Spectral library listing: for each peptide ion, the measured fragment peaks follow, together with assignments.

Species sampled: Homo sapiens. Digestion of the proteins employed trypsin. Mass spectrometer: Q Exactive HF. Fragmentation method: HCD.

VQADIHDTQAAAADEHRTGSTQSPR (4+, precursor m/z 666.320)
193.251 [16]
194.081 [14]
211.107 [37] <b2-NH3>
218.509 [26]
218.534 [22]
228.135 [61] <b2>
302.931 [25]
302.972 [20]
341.017 [34]
355.069 [30]
356.192 [19]
359.028 [60]
359.330 [14]
429.086 [38]
449.227 [12]
482.210 [15]
504.736 [12] <b9²⁺>
540.258 [12] <b10²⁺>
543.750 [13]
563.787 [39] <y10²⁺>
602.292 [31] <b12-H2O²⁺>
628.303 [39] <y11²⁺>
637.300 [12]
637.796 [13]
639.607 [13]
673.316 [13]
685.817 [28] <y12²⁺>
712.666 [54] <y20³⁺>
712.990 [68]
721.338 [52] <y13²⁺>
750.353 [23] <y21³⁺>
750.690 [41] <y21³⁺+i>
756.860 [92] <y14²⁺>
774.366 [45]
782.332 [14]
788.695 [14] <y22³⁺>
792.381 [61] <y15²⁺>
806.708 [24]
812.379 [100] <y23³⁺>
827.898 [69] <y16²⁺>
843.719 [13]
845.406 [31]
849.070 [16]
849.402 [88]
849.726 [83]
855.070 [17] <y24³⁺>
891.923 [25] <y17²⁺>
942.440 [37] <y18²⁺>
976.447 [24]
999.974 [58] <y19²⁺>
1068.490 [18] <y20²⁺>
1896.941 [14]
Conf.: 0.99